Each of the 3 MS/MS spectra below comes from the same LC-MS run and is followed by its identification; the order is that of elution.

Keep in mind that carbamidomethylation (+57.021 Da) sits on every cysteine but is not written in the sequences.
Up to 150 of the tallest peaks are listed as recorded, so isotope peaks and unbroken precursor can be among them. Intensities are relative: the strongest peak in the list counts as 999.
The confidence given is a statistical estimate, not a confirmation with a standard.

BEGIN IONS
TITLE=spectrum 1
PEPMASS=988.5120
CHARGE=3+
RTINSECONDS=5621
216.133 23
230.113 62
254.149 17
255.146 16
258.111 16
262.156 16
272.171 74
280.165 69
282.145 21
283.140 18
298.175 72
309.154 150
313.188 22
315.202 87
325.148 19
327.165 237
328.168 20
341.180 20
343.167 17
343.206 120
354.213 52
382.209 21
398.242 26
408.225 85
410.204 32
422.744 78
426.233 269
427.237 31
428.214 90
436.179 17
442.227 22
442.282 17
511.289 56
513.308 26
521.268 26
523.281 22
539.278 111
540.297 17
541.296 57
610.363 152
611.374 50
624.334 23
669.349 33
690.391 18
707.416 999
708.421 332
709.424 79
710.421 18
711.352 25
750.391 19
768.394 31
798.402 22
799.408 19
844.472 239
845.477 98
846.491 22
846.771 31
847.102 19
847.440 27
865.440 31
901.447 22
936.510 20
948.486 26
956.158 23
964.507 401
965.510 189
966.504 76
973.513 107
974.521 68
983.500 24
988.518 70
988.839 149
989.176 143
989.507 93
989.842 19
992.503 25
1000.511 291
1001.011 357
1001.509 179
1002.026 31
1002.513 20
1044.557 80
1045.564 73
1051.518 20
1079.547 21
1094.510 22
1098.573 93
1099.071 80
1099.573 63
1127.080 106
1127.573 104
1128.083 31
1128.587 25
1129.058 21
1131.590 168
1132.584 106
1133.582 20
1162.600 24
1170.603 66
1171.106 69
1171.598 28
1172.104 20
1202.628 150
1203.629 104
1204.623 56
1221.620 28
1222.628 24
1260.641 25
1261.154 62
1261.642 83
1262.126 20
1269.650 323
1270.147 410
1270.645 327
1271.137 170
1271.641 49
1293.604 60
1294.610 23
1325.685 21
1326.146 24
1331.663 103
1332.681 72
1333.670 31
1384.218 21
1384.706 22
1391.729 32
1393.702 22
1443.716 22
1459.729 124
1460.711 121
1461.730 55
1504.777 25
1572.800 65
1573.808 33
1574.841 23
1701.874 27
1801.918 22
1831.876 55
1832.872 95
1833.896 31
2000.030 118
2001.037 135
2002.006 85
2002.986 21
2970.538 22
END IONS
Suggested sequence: VPTQPTSGPVPTTQIQEASAEHPPAVAPR (secure, 99%)
Protein match: NADH dehydrogenase (Ubiquinone) flavoprotein 3 (Ndufv3, Q91WP8) | Position in protein: 298-326 | Organism: Mus musculus | Residues whose order the peaks leave open: V1-P2, P11-T12, T13-Q14, P28-R29
Labelled peaks: [(272.171, "y2 +PR"), (343.206, "y3 +A"), (442.282, "y4 +V"), (513.308, "y5 +A"), (610.363, "y6 +P"), (707.416, "y7 +P"), (354.213, "y7++"), (844.472, "y8 +H"), (422.744, "y8++"), (973.513, "y9 +E"), (1044.557, "y10 +A"), (1131.590, "y11 +S"), (1202.628, "y12 +A"), (1331.663, "y13 +E"), (1459.729, "y14 +Q"), (1572.800, "y15 +I"), (1801.918, "y17 +TQ"), (901.447, "y17++"), (2000.030, "y19 +PT"), (1000.511, "y19++"), (1098.573, "y21++ +PV"), (1127.080, "y22++ +G"), (1170.603, "y23++ +S"), (1269.650, "y25++ +PT"), (1384.218, "y27++ +TQ"), (298.175, "b3 +VPT"), (426.233, "b4 +Q"), (523.281, "b5 +P"), (624.334, "b6 +T"), (711.352, "b7 +S"), (768.394, "b8 +G"), (865.440, "b9 +P"), (964.507, "b10 +V"), (1162.600, "b12 +PT"), (1391.729, "b14 +TQ"), (1504.777, "b15 +I"), (1129.058, "b22++"), (255.146, "y2-NH3"), (690.391, "y7-NH3"), (1260.641, "y25-H2O++"), (1261.154, "y25-NH3++"), (280.165, "b3-H2O"), (408.225, "b4-H2O"), (398.242, "a4"), (936.510, "a10"), (230.113, "int TQ"), (254.149, "int GPV"), (309.154, "int PTQ-H2O"), (327.165, "int PTQ"), (341.180, "int SGPV"), (428.214, "int TQPT"), (442.227, "int IQEA"), (539.278, "int PTSGPV"), (541.296, "int PTTQI"), (328.168, "int PTQ iso1"), (427.237, "b4 iso1"), (708.421, "y7 iso1"), (709.424, "y7 iso2"), (845.477, "y8 iso1"), (965.510, "b10 iso1"), (974.521, "y9 iso1"), (1001.011, "y19++ iso1"), (1001.509, "y19++ iso2"), (1045.564, "y10 iso1"), (1099.071, "y21++ iso1"), (1099.573, "y21++ iso2"), (1127.573, "y22++ iso1"), (1128.083, "y22++ iso2"), (1128.587, "y22++ iso3"), (1132.584, "y11 iso1"), (1133.582, "y11 iso2"), (1171.106, "y23++ iso1"), (1171.598, "y23++ iso2"), (1172.104, "y23++ iso3"), (1203.629, "y12 iso1"), (1204.623, "y12 iso2"), (1270.147, "y25++ iso1"), (1270.645, "y25++ iso2"), (1271.137, "y25++ iso3"), (1573.808, "y15 iso1"), (2001.037, "y19 iso1")]

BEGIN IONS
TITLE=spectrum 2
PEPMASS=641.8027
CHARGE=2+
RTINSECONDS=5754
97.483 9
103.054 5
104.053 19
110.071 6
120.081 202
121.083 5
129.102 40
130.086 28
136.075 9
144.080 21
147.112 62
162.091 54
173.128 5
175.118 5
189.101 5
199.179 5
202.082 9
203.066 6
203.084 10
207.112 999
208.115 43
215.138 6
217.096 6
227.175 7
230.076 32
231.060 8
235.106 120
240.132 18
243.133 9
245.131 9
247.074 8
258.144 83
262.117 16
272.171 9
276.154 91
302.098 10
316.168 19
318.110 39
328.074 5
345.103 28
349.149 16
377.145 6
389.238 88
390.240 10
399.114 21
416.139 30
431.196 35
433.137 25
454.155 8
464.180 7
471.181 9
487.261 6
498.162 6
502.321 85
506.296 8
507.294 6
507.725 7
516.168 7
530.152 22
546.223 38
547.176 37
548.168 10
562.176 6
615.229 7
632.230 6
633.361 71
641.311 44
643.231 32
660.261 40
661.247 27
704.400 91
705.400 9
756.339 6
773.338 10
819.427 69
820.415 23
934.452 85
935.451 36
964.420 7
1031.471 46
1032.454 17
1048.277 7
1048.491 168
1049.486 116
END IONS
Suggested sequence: SFNDDAMLIEK (secure, 99%)
Protein match: Methylcrotonoyl-CoA carboxylase subunit alpha, mitochondrial (Mccc1, Q99MR8) | Position in protein: 234-244 | Organism: Mus musculus | Residues whose order the peaks leave open: S1-F2
Labelled peaks: [(147.112, "y1 +K"), (276.154, "y2 +E"), (389.238, "y3 +I"), (502.321, "y4 +L"), (633.361, "y5 +M"), (704.400, "y6 +A"), (819.427, "y7 +D"), (934.452, "y8 +D"), (1048.491, "y9 +N"), (235.106, "b2 +SF"), (349.149, "b3 +N"), (464.180, "b4 +D"), (129.102, "y1-H2O"), (130.086, "y1-NH3"), (258.144, "y2-H2O"), (1031.471, "y9-NH3"), (217.096, "b2-H2O"), (562.176, "b5-NH3"), (632.230, "b6-H2O"), (207.112, "a2"), (199.179, "int LI-CO"), (202.082, "int ND-CO"), (203.066, "int DD-CO"), (203.084, "int AM"), (215.138, "int IE-CO"), (227.175, "int LI"), (230.076, "int ND"), (231.060, "int DD"), (243.133, "int IE"), (245.131, "int ML"), (262.117, "int FN"), (302.098, "int DDA"), (316.168, "int AML"), (318.110, "int DAM"), (345.103, "int NDD"), (377.145, "int FND"), (416.139, "int NDDA"), (431.196, "int DAML"), (433.137, "int DDAM"), (104.053, "imm(M)"), (120.081, "imm(F)"), (121.083, "imm(F) iso1"), (208.115, "a2 iso1"), (390.240, "y3 iso1"), (705.400, "y6 iso1"), (935.451, "y8 iso1"), (1049.486, "y9 iso1")]

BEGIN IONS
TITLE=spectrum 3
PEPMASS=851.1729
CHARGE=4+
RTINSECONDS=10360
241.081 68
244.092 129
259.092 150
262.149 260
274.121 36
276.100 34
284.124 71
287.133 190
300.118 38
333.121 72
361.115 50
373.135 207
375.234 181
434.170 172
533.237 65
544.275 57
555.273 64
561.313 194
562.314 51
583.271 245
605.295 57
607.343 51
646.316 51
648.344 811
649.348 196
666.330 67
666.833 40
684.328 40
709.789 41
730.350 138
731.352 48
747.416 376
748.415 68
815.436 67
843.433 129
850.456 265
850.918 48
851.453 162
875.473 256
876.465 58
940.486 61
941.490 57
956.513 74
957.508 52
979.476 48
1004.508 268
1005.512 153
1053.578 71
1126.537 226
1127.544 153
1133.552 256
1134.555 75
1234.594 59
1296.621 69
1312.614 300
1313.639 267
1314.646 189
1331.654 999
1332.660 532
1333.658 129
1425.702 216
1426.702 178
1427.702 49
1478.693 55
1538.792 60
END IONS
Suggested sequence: GGEEPLPEGLFWLLVTGQM(ox)PTEEQVSWLSR (secure, 99%)
Protein match: Citrate synthase, mitochondrial (Cs, Q9CZU6) | Position in protein: 110-139 | Organism: Mus musculus | Residues whose order the peaks leave open: G1-E3, P5-L6, P7-L10, V15-Q18, S29-R30
Labelled peaks: [(262.149, "y2 +SR"), (375.234, "y3 +L"), (561.313, "y4 +W"), (648.344, "y5 +S"), (747.416, "y6 +V"), (875.473, "y7 +Q"), (1004.508, "y8 +E"), (1133.552, "y9 +E"), (1234.594, "y10 +T"), (1331.654, "y11 +P"), (666.330, "y11++"), (1478.693, "y12 +M(ox)"), (244.092, "b3 +GGE"), (373.135, "b4 +E"), (583.271, "b6 +PL"), (979.476, "b10"), (1126.537, "b11 +F"), (1312.614, "b12 +W"), (1425.702, "b13 +L"), (1538.792, "b14 +L"), (1313.639, "y11-H2O"), (555.273, "a6"), (1134.555, "prec+++"), (241.081, "int EE-H2O"), (259.092, "int EE"), (276.100, "int QM(ox)"), (284.124, "int PEG"), (287.133, "int TGQ"), (333.121, "int GQM(ox)"), (434.170, "int TGQM(ox)"), (544.275, "int PEGLF"), (607.343, "int PLPEGL"), (730.350, "int PEGLFW"), (562.314, "y4 iso1"), (649.348, "y5 iso1"), (666.833, "y11++ iso1"), (731.352, "int PEGLFW iso1"), (748.415, "y6 iso1"), (1005.512, "y8 iso1"), (1127.544, "b11 iso1"), (1314.646, "y11-H2O iso1"), (1332.660, "y11 iso1"), (1333.658, "y11 iso2"), (1426.702, "b13 iso1"), (1427.702, "b13 iso2")]

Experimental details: The sample derives from Mus musculus. Enzyme used for proteolysis: trypsin. The instrument in this experiment was Q Exactive; ions were fragmented by HCD.